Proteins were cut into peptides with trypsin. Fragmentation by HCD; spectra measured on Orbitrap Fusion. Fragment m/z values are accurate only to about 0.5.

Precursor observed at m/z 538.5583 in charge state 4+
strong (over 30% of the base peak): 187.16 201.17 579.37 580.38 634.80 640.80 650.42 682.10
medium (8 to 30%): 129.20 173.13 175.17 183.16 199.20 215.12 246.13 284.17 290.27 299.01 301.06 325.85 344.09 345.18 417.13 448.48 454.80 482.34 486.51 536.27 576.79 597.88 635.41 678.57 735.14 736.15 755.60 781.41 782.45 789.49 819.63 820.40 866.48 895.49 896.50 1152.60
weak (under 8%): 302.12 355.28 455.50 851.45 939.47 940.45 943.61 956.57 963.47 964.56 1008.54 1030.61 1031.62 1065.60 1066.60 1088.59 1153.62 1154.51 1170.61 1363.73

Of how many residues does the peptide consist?
Peptide length = 20 residues.

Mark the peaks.
175.17 is y1; 246.13 is y2; 345.18 is y3; 482.34 is y4; 579.37 is y5; 290.27 is y5^2; 650.42 is y6; 325.85 is y6^2; 781.41 is y7; 895.49 is y8; 448.48 is y8^2; 1008.54 is y9; 1065.60 is y10; 1152.60 is y11; 576.79 is y11^2; 682.10 is y13^2; 755.60 is y14^2; 819.63 is y15^2; 201.17 is b2; 789.49 is b7; 183.16 is b2-H2O; 284.17 is b3-H2O; 173.13 is a2 or y3^2; 580.38 is y5 isotope; 782.45 is y7 isotope; 896.50 is y8 isotope; 1066.60 is y10 isotope; 1153.62 is y11 isotope

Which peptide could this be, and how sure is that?
1. LSTLVKFPLSGLNMAPHVAR	very strong

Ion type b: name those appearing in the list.
b2 and b7.

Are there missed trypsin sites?
Yes, 1; the enzyme did not cut after K6.

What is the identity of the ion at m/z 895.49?
The identity of the m/z 895.49 peak is y8: the last 8 residues (NMAPHVAR), charge 1+.